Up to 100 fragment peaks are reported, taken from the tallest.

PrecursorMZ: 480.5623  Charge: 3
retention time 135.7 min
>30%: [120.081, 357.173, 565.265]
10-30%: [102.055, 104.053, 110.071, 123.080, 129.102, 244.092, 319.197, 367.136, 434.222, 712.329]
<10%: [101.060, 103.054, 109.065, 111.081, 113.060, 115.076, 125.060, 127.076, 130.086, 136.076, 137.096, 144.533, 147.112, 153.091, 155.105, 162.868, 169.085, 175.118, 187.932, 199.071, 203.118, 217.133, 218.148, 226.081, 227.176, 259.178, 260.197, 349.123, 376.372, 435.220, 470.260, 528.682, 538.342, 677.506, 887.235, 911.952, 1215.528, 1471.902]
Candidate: NELLEEFMDTAK
Confidence: 0.99
Molecular formula: C62H98N14O23S | Theoretical neutral mass: 1438.6650 Da | Mass error: +0.1 ppm | Backbone bonds with an ion: 9 of 11 | From protein: Small ribosomal subunit protein mS39 (Ptcd3, Q14C51) | Organism: Mus musculus | Observed mass: 1438.665 Da | Order not fixed by the main ion series: N1-E2
What each peak is: y1 = 147.112, y2 = 218.148, y3 = 319.197, y4 = 434.222, y5 = 565.265, y6 = 712.329, b2 = 244.092, b3 = 357.173, b4 = 470.260, y1-H2O = 129.102, y1-NH3 = 130.086, b2-H2O = 226.081, LL internal = 227.176, imm. E = 102.055, imm. M = 104.053, imm. F = 120.081

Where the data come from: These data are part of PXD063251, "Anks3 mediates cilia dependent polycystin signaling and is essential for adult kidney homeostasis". The biological source of the sample is Mus musculus. Experimental condition: strain: Pkd1 flox/flox; Pax8rtTA; TetOCre; material: primary kidney cell culture; extract: anti-Anks3 immunoprecipitate, 75 kDa gel band. The digesting enzyme was trypsin. Instrument used: Q Exactive Plus.